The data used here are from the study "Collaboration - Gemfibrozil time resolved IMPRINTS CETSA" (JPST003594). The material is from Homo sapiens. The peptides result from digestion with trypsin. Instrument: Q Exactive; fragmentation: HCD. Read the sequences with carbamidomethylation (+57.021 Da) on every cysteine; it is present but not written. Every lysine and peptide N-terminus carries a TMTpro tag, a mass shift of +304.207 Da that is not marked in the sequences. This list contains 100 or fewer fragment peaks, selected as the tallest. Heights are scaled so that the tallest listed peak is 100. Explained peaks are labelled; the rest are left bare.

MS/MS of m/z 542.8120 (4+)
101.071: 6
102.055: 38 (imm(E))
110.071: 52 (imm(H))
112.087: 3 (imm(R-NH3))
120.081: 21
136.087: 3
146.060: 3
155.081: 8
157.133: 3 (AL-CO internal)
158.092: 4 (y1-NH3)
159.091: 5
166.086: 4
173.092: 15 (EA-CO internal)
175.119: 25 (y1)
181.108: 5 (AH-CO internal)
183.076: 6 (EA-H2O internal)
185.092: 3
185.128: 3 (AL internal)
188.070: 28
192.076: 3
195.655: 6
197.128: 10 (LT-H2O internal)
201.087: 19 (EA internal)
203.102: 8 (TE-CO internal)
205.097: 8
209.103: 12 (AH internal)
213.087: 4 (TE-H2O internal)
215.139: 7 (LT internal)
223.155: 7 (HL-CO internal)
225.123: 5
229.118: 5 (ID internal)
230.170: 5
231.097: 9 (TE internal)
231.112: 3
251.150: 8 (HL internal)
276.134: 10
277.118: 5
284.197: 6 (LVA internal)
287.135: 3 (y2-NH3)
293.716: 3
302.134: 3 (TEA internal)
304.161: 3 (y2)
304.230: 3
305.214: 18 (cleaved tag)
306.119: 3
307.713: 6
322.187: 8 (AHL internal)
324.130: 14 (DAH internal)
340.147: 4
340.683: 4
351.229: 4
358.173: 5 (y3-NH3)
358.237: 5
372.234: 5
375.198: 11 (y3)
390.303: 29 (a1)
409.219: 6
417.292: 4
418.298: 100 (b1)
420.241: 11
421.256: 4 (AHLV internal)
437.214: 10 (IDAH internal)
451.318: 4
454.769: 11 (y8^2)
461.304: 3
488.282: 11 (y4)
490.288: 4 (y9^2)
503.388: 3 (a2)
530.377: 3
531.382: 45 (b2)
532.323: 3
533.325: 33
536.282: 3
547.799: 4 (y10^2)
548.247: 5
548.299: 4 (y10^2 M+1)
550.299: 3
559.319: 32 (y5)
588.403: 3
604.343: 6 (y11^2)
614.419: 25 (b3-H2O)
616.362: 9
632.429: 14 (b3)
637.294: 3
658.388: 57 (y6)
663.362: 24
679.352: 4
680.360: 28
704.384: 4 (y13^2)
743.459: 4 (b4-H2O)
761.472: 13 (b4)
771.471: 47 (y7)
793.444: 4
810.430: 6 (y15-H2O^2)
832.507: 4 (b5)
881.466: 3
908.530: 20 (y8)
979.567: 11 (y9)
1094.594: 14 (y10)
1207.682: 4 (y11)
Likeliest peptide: ILTEAEIDAHLVALAER
Confidence in the match: near certain
Modified residues: only the fixed ones | Elemental formula: C90[13C]7H163N23[15N]2O30 | Explained intensity: 71% | Backbone bonds with an ion: 16 of 16 | Source protein: Proteasome subunit alpha type-6 (PSMA6, P60900) | Organism: Homo sapiens | Order not shown by the fragments: none